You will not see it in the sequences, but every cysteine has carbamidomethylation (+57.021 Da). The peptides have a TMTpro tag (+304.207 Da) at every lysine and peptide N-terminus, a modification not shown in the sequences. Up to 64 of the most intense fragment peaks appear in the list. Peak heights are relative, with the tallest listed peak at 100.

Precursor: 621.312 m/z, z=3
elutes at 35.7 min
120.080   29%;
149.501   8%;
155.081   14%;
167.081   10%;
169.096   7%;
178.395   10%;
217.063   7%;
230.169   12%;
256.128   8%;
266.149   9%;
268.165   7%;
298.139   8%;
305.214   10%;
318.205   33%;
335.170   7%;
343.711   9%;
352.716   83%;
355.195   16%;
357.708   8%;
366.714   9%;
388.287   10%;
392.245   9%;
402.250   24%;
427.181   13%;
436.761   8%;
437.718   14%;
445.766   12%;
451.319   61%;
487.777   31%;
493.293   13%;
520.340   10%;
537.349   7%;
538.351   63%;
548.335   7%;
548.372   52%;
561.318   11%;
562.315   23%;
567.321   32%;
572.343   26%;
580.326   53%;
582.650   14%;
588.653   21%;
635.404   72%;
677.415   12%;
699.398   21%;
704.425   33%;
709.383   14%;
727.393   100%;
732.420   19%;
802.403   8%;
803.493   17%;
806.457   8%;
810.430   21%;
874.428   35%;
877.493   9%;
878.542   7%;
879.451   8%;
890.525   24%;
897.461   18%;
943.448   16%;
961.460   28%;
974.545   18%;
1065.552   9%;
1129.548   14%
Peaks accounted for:
y1 +K: 451.319
y2 +S: 538.351
y3 +P: 635.404
y3^2: 318.205
y4 +S[Phospho]: 802.403
b1 +S: 392.245
b2 +T: 493.293
b3 +S: 580.326
b4 +F: 727.393
b5 +M[Oxidation]: 874.428
b6 +S: 961.460
y2-18: 520.340
y4-98: 704.425
y4-98^2: 352.716
y5-98: 803.493
y5-98^2: 402.250
y6-98: 890.525
y6-98^2: 445.766
b3-18: 562.315
b4-18: 709.383
b5-64: 810.430
b6-64: 897.461
b6-18: 943.448
b8-98: 1129.548
a4: 699.398
parent-98^3: 588.653
F immonium: 120.080
tag ion: 305.214
Call: STSFM[Oxidation]SVS[Phospho]PSK [almost certain, 99%]
Chemical formula: C65[13C]14H131N14[15N]4O28PS; Backbone bonds with an ion: 10 of 10; Taxon: Homo sapiens; Neutral mass: 1860.914 Da

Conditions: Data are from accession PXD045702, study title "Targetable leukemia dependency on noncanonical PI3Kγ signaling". The sample analysed here came from Homo sapiens. The study examines the dependency of acute leukemia cells on noncanonical PI3Kγ signaling, including PAK1 as a substrate, and the effects of the PI3Kγ inhibitor eganelisib. These runs are two injections of one TMTpro-18plex multiplexed phosphopeptide-enriched sample, so the conditions are mixed within each run. The sample: extract: phosphopeptide enrichment (Fe-NTA). Protease: trypsin. Setup: Orbitrap Fusion Lumos, HCD.